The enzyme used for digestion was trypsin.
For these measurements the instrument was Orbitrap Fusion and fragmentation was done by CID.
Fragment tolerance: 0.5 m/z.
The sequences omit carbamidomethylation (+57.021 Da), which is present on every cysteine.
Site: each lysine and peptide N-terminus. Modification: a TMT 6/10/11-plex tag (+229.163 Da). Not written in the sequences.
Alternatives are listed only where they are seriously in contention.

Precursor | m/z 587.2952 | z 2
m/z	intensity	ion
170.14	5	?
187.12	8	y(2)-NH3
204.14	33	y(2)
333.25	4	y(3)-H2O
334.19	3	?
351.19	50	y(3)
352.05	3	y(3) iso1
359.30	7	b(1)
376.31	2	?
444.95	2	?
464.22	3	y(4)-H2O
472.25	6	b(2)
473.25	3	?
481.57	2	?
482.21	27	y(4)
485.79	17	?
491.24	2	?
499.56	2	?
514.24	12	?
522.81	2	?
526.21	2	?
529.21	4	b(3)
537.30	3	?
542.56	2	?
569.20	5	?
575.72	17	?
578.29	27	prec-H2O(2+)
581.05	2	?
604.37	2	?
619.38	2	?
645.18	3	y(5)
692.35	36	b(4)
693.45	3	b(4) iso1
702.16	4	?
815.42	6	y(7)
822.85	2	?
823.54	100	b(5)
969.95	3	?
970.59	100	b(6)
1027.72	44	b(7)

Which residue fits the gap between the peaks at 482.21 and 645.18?
The residue mass of tyrosine (Y) is 163.06, which matches the gap of 162.97.

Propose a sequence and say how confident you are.
EIGYMFGQ - 99%